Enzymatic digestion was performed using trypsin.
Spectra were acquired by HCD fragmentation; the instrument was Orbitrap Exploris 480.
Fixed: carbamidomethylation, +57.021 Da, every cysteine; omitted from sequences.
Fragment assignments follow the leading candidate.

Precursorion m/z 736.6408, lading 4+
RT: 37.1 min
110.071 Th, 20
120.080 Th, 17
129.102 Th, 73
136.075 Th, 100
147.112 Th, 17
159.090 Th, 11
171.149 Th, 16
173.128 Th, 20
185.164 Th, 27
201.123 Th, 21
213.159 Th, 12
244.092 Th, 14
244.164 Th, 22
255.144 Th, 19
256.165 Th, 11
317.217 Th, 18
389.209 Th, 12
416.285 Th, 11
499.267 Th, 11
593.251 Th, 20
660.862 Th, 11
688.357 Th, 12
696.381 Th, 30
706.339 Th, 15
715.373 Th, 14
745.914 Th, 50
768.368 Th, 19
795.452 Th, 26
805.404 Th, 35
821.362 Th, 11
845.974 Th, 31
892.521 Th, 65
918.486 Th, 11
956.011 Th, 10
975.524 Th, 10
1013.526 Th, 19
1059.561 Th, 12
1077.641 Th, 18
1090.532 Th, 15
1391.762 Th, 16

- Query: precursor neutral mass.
  2942.534 Da, calculated as (m/z − 1.00728) × 4.

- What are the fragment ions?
  147.112,y_1+ +K
317.217,y_3+ +GL
416.285,y_4+ +V
892.521,y_8+
1077.641,y_10+ +GK
660.862,y_12++ +NE
1391.762,y_13+ +A
696.381,y_13++
745.914,y_14++ +V
795.452,y_15++ +V
845.974,y_16++ +T
956.011,y_18++ +GY
1013.526,y_19++ +D
213.159,b_2+ +VL
805.404,b_7+
918.486,b_8+ +I
1090.532,b_10+ +DG
129.102,y_1-H2O+
185.164,a_2+
173.128,TV-CO internal
201.123,TV internal
244.092,NE internal
110.071,Imm-H
136.075,Imm-Y

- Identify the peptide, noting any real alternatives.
  VLKDEGYIDGYTVVANEGKPELHVGLK
Confidence in the match: 0.99

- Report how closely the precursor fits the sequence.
  The error is -1.6 ppm, given a calculated m/z of 736.6420.